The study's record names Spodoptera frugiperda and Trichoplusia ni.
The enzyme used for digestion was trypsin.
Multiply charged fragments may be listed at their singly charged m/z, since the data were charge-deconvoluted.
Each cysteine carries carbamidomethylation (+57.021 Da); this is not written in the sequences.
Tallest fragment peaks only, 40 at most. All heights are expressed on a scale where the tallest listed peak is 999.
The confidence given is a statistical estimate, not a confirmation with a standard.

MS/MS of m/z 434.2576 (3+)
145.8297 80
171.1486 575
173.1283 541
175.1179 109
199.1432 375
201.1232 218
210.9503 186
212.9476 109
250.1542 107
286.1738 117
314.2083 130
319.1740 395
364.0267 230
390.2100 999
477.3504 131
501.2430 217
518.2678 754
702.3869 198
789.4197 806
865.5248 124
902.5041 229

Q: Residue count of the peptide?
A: It has 13 residues.

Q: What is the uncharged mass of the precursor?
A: Mass (neutral) 1299.751 Da, computed as (m/z − 1.00728) × 3.

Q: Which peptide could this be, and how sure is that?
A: VVSILSALQAGSR
Confidence: 99%
Runners-up: none close

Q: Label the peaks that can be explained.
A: 175.1179 y(1); 319.1740 y(3); 390.2100 y(4); 518.2678 y(5); 702.3869 y(7); 789.4197 y(8); 902.5041 y(9); 199.1432 b(2); 286.1738 b(3); 501.2430 y(5)-NH3; 171.1486 a(2); 173.1283 internal SI-CO; 201.1232 internal SI; 314.2083 internal SIL

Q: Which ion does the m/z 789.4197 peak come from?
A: Assignment for m/z 789.4197: y(8), i.e. the last 8 residues (SALQAGSR), charge 1+.

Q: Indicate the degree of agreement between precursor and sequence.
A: We calculate m/z 434.2576, so the error is -0.1 ppm.

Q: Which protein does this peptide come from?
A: Talin-1 isoform X1 (LOC113499982, A0A7E5W6Y1, Trichoplusia ni), residues 1981 to 1993.

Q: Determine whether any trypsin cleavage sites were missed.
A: Missed sites: 0.